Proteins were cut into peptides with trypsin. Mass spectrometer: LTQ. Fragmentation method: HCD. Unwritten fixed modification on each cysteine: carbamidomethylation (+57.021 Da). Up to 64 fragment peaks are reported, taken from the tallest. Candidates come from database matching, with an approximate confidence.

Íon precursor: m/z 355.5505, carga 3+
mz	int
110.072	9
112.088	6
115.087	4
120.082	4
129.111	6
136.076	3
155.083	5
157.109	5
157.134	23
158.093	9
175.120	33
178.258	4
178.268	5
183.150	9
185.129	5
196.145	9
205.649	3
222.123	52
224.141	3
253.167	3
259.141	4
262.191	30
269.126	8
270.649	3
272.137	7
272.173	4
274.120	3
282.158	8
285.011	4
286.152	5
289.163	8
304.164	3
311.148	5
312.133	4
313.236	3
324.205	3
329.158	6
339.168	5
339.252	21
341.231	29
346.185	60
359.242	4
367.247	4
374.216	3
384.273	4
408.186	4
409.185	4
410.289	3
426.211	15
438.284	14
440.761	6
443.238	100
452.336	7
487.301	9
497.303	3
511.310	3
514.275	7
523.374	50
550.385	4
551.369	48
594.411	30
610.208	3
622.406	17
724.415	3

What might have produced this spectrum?
AIRPIAPGNR
Chance of being right: 99%

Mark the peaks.
175.120 [y1], 289.163 [y2], 346.185 [y3], 443.238 [y4], 222.123 [y4^2], 514.275 [y5], 724.415 [y7], 440.761 [y8^2], 497.303 [y9^2], 185.129 [b2], 341.231 [b3], 438.284 [b4], 551.369 [b5], 622.406 [b6], 157.109 [y1-18], 158.093 [y1-17], 272.137 [y2-17], 329.158 [y3-17], 426.211 [y4-17], 324.205 [b3-17], 157.134 [a2], 313.236 [a3], 410.289 [a4], 523.374 [a5], 594.411 [a6], 155.083 [internal PG], 269.126 [internal PGN], 367.247 [internal IRP], 112.088 [R-17 immonium]

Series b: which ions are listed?
b2, b3, b4, b5 and b6.